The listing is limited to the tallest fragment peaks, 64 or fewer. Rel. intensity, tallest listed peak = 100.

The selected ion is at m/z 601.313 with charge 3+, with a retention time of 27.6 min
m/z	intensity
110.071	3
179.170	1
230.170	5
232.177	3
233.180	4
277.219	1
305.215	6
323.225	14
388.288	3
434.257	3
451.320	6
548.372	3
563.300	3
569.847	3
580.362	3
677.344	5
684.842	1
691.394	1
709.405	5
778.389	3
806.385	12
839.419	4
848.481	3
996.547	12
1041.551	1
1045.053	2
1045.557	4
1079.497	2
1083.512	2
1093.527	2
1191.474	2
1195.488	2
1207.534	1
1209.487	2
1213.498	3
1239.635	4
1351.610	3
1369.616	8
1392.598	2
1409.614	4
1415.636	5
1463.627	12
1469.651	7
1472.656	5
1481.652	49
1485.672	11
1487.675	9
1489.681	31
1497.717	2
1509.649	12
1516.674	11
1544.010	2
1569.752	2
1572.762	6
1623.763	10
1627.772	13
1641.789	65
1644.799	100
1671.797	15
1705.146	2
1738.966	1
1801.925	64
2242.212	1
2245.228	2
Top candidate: [TMTpro]-EENEMREEK[TMTpro] (confidence 90%)
Modifications: a TMTpro tag on the N-terminus and a TMTpro tag on K9; Chemical formula: C62[13C]14H126N16[15N]4O27S; Monoisotopic mass: 1800.9173 Da; Explained intensity: 23%; Backbone bonds with an ion: 7 of 8; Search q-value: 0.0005; Taxon: Rattus norvegicus; Precursor neutral mass: 1800.917 Da; Residues whose order the peaks leave open: M5-R6
Matched peaks: y1+ +K[TMTpro] at 451.320, y2+ +E at 580.362, y3+ +E at 709.405, y5+ +MR at 996.547, y7+ +NE at 1239.635, y8++ +E at 684.842, b1+ +[TMTpro]-E at 434.257, b2+ +E at 563.300, b3+ +N at 677.344, b4+ +E at 806.385, b6+ +MR at 1093.527, b8+ +EE at 1351.610, y3-H2O+ at 691.394, y4-NH3+ at 848.481, a4+ at 778.389, precursor+ at 1801.925, cleaved tag at 305.215

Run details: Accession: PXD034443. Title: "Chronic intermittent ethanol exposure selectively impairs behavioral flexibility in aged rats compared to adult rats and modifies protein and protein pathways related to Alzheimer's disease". Material from Rattus norvegicus was analysed. The sample: material: hippocampus; time: aged (70 weeks old at start); tmt mix: ethanol gavage and water gavage rats; fraction: 5. Digestion was done with trypsin. Analysis was carried out on Q Exactive HF.